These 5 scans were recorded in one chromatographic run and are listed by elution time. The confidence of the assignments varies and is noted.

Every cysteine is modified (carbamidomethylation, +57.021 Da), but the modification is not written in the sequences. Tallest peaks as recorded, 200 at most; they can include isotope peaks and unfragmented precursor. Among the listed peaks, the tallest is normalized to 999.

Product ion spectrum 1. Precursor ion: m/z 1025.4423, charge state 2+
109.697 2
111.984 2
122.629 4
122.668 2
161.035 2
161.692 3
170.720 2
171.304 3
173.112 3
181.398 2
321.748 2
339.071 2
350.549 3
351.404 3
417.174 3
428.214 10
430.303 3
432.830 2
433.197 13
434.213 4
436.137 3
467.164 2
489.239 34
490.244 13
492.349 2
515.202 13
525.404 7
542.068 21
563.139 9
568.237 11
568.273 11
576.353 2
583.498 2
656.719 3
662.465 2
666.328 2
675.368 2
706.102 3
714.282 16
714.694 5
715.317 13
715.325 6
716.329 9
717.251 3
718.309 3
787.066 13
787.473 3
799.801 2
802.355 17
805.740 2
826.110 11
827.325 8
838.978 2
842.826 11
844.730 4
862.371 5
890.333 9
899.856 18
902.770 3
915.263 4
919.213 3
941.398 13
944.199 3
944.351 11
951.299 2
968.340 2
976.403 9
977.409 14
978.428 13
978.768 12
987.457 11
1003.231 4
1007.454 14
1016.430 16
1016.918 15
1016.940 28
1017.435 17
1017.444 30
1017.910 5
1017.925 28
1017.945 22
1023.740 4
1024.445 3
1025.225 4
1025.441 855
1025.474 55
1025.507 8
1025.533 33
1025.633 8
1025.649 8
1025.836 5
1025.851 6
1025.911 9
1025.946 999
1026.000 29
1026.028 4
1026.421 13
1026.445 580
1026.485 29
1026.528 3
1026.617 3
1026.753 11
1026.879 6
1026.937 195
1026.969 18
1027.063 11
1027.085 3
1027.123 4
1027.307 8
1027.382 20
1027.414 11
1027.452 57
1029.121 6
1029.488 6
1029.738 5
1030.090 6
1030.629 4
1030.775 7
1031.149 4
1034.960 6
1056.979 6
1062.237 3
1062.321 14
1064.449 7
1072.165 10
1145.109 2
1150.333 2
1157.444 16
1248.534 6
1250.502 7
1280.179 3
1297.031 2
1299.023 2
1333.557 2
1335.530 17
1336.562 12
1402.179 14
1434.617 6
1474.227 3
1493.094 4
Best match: GPSGTDTVSGQSNSGNN[+0.9840]GNNGK (fairly confident)
PTMs: deamidation on N17 | Precursor error: +3.4 ppm | Share of listed intensity explained: 29% | Bond coverage: 8 of 21 | Species: Homo sapiens | Precursor neutral mass: 2048.870 Da
Assigned peaks: 489.239 = y5, 718.309 = y7, 862.371 = y9, 976.403 = y10, 1248.534 = y13, 1335.530 = y14, 1434.617 = y15, 515.202 = b6, 715.325 = b8, 802.355 = b9, 1016.430 = parent-H2O²⁺, 1016.918 = parent-NH3²⁺, 1025.441 = parent²⁺, 417.174 = int(QSNS), 490.244 = y5 isotope, 1016.940 = parent-H2O²⁺ isotope, 1017.435 = parent-H2O²⁺ 2nd isotope, 1017.444 = parent-H2O²⁺ 2nd isotope, 1017.945 = parent-H2O²⁺ 3rd isotope

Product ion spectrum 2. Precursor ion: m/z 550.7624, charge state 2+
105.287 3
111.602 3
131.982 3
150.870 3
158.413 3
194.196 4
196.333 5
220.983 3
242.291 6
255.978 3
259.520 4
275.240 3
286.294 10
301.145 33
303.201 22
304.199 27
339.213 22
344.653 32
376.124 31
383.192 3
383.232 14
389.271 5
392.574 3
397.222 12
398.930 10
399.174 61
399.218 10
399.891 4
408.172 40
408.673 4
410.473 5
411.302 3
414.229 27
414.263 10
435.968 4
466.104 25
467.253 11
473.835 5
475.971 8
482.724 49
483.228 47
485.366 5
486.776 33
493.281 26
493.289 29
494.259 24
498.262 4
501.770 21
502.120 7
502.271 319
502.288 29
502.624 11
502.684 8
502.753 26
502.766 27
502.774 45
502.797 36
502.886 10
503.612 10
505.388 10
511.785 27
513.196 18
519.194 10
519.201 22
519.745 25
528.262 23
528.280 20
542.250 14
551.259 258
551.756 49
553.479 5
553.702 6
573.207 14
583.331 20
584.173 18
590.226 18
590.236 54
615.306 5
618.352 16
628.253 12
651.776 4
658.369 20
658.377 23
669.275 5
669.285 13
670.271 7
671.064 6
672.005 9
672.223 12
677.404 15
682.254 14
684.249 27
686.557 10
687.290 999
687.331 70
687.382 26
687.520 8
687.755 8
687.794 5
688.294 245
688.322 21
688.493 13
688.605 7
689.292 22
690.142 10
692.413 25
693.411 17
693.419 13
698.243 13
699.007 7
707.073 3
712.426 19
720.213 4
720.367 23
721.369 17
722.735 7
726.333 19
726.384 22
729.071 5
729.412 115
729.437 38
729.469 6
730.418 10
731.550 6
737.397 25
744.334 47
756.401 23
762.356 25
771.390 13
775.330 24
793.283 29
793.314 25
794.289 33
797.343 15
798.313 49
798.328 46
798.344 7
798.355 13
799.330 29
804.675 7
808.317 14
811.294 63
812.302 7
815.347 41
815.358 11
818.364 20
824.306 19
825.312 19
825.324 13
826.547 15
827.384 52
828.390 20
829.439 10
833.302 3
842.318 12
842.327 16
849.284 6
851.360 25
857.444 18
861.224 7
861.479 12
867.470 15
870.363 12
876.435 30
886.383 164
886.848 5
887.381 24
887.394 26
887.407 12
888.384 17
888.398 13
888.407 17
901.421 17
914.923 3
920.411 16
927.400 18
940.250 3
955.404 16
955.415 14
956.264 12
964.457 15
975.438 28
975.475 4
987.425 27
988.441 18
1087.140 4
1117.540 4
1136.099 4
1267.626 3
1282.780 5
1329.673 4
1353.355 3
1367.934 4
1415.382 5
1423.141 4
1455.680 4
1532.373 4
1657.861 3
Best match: LTAQPATY[+79.9663]R (confident)
PTMs: phosphorylation on Y8 | Precursor error: +3.6 ppm | Share of listed intensity explained: 32% | Bond coverage: 6 of 8 | Species: Homo sapiens | Precursor neutral mass: 1099.510 Da
Assigned peaks: 519.201 = y3, 590.236 = y4, 687.290 = y5, 815.347 = y6, 408.172 = y6²⁺, 886.383 = y7, 987.425 = y8, 414.229 = b4, 573.207 = y4-NH3, 669.285 = y5-H2O, 670.271 = y5-NH3, 797.343 = y6-H2O, 798.313 = y6-NH3, 399.174 = y6-H2O²⁺, 493.281 = b5-H2O, 494.259 = b5-NH3, 501.770 = parent-H3PO4²⁺, 542.250 = parent-NH3²⁺, 408.673 = y6²⁺ isotope, 798.344 = y6-H2O isotope, 887.381 = y7 isotope, 887.394 = y7 isotope, 888.384 = y7 2nd isotope, 888.398 = y7 2nd isotope

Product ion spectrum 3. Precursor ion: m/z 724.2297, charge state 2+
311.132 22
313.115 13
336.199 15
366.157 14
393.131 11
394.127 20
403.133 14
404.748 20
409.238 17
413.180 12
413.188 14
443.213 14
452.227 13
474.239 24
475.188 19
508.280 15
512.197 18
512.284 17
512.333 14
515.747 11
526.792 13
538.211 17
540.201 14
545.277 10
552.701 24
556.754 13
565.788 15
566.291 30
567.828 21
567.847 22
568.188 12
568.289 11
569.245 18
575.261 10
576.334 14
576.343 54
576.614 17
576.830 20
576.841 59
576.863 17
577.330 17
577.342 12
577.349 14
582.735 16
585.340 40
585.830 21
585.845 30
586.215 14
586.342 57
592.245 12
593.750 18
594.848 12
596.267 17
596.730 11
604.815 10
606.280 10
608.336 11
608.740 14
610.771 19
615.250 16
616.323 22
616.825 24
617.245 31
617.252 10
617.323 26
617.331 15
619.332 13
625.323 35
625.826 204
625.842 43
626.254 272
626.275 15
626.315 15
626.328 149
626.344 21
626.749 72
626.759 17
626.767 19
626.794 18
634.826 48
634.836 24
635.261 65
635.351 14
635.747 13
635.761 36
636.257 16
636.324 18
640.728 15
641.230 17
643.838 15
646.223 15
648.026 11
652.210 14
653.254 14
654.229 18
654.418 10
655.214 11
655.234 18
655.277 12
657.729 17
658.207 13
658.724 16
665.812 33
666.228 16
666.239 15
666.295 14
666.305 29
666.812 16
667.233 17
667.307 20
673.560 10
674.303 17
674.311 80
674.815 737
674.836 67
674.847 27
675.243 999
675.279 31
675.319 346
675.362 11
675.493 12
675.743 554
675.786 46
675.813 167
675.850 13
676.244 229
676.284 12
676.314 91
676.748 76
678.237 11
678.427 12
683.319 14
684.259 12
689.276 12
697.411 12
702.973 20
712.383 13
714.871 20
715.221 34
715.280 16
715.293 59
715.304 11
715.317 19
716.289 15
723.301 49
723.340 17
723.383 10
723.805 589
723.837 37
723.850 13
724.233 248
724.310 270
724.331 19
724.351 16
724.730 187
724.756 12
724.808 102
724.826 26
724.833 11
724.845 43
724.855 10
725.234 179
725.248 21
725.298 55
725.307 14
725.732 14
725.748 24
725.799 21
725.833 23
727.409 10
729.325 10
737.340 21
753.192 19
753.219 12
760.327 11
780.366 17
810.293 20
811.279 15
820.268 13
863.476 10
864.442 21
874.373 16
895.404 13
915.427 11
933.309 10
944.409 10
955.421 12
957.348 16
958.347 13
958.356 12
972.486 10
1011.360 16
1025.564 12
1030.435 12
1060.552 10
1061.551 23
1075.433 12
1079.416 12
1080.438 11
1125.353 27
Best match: S[+79.9663]RS[+79.9663]FDY[+79.9663]NYR (tentative)
Precursor neutral mass: 1446.445 Da
Assigned peaks: 452.227 = y3, 810.293 = y5, 957.348 = y6, 640.728 = y8²⁺, 753.192 = b5, 678.237 = y4-NH3, 393.131 = b3-H3PO4, 540.201 = b4-H3PO4, 655.234 = b5-H3PO4, 675.243 = parent-H3PO4²⁺, 715.221 = parent-H2O²⁺, 641.230 = y8²⁺ isotope, 958.347 = y6 isotope, 958.356 = y6 isotope

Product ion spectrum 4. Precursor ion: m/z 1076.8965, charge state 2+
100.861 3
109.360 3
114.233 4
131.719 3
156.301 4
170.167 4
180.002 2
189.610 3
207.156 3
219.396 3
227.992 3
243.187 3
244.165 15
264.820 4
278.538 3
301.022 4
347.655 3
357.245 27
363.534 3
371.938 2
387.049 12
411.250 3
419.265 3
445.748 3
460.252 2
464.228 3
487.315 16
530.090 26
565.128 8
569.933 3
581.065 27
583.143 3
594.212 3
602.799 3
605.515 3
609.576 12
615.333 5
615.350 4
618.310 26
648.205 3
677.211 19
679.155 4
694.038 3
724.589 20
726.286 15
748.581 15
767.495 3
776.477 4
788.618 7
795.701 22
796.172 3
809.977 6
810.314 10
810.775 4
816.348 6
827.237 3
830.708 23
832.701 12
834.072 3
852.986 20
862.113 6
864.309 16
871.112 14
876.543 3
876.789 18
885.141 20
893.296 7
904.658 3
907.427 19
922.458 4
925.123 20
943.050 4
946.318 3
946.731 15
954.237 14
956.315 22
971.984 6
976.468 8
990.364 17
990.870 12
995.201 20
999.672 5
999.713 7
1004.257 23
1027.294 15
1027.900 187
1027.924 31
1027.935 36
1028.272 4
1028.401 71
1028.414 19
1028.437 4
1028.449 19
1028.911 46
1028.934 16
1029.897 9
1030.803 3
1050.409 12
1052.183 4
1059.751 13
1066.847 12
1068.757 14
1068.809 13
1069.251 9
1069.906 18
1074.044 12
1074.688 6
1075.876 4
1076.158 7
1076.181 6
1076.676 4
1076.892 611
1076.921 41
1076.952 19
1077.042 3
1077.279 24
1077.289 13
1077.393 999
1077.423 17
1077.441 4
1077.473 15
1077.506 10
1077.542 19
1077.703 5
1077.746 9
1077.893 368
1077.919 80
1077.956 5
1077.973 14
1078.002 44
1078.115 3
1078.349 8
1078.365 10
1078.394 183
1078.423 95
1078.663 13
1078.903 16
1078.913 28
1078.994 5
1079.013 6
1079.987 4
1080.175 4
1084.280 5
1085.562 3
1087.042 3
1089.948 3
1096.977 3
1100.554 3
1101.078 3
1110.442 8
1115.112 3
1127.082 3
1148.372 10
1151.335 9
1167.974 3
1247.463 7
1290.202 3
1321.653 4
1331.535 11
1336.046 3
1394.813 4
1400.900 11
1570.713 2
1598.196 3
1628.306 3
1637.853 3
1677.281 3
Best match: T[+79.9663]ASETRS[+79.9663]EGS[+79.9663]EYEEIPK (doubtful); or T[+79.9663]AS[+79.9663]ETRSEGS[+79.9663]EYEEIPK (doubtful)
Precursor neutral mass: 2151.778 Da
Assigned peaks (first sequence): 244.165 = y2, 357.245 = y3, 615.333 = y5, 907.427 = y7, 726.286 = b6, 893.296 = b7, 976.468 = y8-H3PO4, 1148.372 = b10-H3PO4, 946.318 = b15-H2O²⁺, 1027.900 = parent-H3PO4²⁺, 1076.892 = parent²⁺

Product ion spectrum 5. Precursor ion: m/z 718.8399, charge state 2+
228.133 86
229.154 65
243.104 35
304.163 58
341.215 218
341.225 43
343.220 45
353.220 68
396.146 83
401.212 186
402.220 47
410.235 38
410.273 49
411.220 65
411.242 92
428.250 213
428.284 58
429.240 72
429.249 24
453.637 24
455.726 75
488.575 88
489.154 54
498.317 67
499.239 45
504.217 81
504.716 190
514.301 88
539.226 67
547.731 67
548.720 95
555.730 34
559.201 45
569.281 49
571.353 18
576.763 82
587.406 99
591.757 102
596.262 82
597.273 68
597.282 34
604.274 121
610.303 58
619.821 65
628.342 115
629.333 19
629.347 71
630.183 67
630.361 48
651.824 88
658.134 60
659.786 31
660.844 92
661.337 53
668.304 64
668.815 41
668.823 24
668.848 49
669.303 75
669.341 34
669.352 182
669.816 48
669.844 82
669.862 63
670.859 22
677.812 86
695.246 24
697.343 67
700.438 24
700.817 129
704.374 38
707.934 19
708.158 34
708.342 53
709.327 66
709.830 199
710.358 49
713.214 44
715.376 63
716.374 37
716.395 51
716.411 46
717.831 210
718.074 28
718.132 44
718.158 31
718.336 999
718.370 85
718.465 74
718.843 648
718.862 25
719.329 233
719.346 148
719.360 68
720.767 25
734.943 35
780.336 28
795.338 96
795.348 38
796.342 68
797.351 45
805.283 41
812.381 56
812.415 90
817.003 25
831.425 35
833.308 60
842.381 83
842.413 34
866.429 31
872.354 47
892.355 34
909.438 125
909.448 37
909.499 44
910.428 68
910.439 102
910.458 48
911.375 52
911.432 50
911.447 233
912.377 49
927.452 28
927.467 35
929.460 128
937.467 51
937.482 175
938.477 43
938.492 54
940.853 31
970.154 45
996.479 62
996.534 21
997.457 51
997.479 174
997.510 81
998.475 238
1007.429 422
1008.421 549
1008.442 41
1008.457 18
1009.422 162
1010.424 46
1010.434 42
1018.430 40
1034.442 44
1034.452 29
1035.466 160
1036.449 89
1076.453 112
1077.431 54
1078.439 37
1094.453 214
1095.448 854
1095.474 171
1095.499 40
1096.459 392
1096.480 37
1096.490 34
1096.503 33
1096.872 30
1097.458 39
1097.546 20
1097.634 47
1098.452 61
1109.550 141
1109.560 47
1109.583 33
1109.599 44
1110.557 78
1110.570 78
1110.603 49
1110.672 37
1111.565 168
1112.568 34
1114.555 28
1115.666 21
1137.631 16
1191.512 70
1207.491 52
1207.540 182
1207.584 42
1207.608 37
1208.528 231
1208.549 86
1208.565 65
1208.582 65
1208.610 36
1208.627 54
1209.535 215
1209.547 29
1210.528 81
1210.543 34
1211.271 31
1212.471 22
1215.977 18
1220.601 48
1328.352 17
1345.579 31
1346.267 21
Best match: VQISPDS[+79.9663]GGLPER via the M+2 peak (confident)
PTMs: phosphorylation on S7 | Share of listed intensity explained: 33% | Bond coverage: 9 of 12 | Species: Homo sapiens | Precursor neutral mass: 1435.665 Da (M+2 peak)
Assigned peaks: 304.163 = y2, 401.212 = y3, 514.301 = y4, 628.342 = y6, 795.338 = y7, 1007.429 = y9, 504.217 = y9²⁺, 1094.453 = y10, 547.731 = y10²⁺, 1207.540 = y11, 604.274 = y11²⁺, 668.304 = y12²⁺, 228.133 = b2, 341.215 = b3, 428.250 = b4, 1034.452 = b10, 812.381 = y8-H3PO4, 892.355 = y8-H2O, 909.438 = y9-H3PO4, 996.479 = y10-H3PO4, 1076.453 = y10-H2O, 1077.431 = y10-NH3, 539.226 = y10-NH3²⁺, 1109.560 = y11-H3PO4, 659.786 = y12-NH3²⁺, 410.235 = b4-H2O, 411.220 = b4-NH3, 668.848 = parent-H3PO4²⁺, 709.327 = parent-NH3²⁺, 402.220 = y3 isotope, 504.716 = y9²⁺ isotope, 629.347 = y6 isotope, 669.352 = parent-H3PO4²⁺ isotope, 709.830 = parent-NH3²⁺ isotope, 796.342 = y7 isotope, 797.351 = y7 2nd isotope, 997.479 = y10-H3PO4 isotope, 998.475 = y10-H3PO4 2nd isotope, 1008.442 = y9 isotope, 1078.439 = y10-NH3 isotope, 1095.448 = y10 isotope, 1096.459 = y10 2nd isotope, 1110.557 = y11-H3PO4 isotope

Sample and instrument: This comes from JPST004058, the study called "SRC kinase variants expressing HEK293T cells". In terms of species, the sample is from Homo sapiens. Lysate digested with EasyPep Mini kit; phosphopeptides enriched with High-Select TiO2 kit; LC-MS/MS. Conditions of this sample: strain: HEK293T; material: cell lysate; extract: TiO2 phosphopeptide enrichment. Enzyme: trypsin.